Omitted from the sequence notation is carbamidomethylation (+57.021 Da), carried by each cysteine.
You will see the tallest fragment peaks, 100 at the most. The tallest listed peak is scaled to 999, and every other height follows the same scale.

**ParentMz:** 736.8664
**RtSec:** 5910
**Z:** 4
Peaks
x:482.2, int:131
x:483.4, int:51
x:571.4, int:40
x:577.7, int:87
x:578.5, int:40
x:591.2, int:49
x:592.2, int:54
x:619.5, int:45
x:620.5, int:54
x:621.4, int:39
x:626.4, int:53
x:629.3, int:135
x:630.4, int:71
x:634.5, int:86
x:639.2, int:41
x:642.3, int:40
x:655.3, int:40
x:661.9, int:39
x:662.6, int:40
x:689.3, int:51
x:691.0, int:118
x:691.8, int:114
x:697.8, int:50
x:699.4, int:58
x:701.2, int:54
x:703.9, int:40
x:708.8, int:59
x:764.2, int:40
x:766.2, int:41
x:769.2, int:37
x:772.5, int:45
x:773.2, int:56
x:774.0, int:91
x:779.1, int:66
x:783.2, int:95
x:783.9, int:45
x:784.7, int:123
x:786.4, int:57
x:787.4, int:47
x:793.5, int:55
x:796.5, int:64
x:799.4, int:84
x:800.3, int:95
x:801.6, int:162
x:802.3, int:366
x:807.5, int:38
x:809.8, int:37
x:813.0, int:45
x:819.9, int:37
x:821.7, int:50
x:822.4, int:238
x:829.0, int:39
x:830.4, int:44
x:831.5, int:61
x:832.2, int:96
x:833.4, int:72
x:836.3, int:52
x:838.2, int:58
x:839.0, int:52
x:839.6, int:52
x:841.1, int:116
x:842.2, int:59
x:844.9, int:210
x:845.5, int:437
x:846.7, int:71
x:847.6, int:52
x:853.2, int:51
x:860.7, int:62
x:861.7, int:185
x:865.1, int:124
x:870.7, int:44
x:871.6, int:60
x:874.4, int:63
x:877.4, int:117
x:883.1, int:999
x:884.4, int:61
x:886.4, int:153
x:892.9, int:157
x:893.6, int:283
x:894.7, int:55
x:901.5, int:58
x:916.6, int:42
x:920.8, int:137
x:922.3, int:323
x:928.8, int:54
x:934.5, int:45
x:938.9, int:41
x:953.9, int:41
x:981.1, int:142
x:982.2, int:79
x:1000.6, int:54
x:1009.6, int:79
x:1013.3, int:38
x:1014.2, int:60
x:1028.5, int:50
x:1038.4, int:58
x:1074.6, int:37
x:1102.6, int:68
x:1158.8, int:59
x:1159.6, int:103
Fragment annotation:
y23+++ 844.9
b8 801.6
y16++ or b25+++ 892.9
y5 629.3
y4 482.2
y14++ 784.7
b24+++ 841.1
y7 799.4
y5 M+1 630.4
y4 M+1 483.4
Putative peptide: DAIIEGTTKCAGCGNLAKVWGLFGRSY
Estimated confidence: 90%
Other contenders: none in contention
Modifications: only the fixed ones
Molecular formula: C129H202N36O39S2
Neutral mass: 2943.436 Da

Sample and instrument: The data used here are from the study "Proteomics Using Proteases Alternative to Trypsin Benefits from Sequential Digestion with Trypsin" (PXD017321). The origin of the sample is Schizosaccharomyces pombe OY26. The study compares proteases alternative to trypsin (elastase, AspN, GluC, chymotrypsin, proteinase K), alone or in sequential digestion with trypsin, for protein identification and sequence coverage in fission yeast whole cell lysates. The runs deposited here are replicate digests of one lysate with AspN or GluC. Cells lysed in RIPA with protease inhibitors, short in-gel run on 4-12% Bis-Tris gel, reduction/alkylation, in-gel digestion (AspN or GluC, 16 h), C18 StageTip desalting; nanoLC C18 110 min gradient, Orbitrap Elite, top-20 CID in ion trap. Sample conditions: strain: oy26; material: whole cell lysate; extract: in-gel digest with AspN. enzyme=Asp-N. Instrument = LTQ Orbitrap Elite; fragmentation = CID. Fragment m/z values are accurate only to about 0.5.